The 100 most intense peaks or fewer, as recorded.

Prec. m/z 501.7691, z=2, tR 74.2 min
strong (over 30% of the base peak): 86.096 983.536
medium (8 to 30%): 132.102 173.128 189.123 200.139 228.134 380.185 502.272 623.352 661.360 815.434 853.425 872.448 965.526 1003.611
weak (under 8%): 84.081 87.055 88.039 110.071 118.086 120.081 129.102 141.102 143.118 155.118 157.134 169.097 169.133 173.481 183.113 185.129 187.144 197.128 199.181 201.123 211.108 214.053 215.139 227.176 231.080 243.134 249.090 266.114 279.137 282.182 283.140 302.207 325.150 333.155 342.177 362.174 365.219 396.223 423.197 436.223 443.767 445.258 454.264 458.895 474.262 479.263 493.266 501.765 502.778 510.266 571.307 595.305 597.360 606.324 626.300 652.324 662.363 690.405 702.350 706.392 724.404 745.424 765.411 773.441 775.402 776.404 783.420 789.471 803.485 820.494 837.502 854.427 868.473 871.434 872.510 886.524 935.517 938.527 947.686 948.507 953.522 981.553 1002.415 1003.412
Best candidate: NLNPALTM(ox)I [99%]
Modified residues: oxidation on M8
Formula: C43H75N11O14S
Precursor mass error: +2.1 ppm
Bonds covered: 6 of 8
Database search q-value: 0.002
Protein match: Monocarboxylate transporter 1 (SLC16A1, P53985)
Residues: 127-135
Annotated peaks: {"132.102": "y1+", "279.137": "y2+", "380.185": "y3+", "493.266": "y4+", "661.360": "y6+", "775.402": "y7+", "228.134": "b2+", "342.177": "b3+", "510.266": "b5+", "623.352": "b6+", "724.404": "b7+", "871.434": "b8+", "215.139": "y2-CH4SO+", "362.174": "y3-H2O+", "597.360": "y6-CH4SO+", "211.108": "b2-NH3+", "325.150": "b3-NH3+", "606.324": "b6-NH3+", "706.392": "b7-H2O+", "853.425": "b8-H2O+", "87.055": "a1+", "200.139": "a2+", "501.765": "precursor++", "282.182": "PAL internal", "283.140": "NPA internal", "396.223": "LNPA internal", "86.096": "Imm-L/I", "662.363": "y6+ iso1", "776.404": "y7+ iso1", "854.427": "b8-H2O+ iso1"}
Probable second peptide in the scan: KLAEEMLGL, charge 2, m/z 502.28; its peaks: y2+ 189.123, y3+ 302.207, b5+ 571.307, b6+ 702.350, b7+ 815.434

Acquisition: The sample was sourced from Homo sapiens. A protease was not used on the sample before the peptides were measured. Data were collected on Orbitrap Fusion.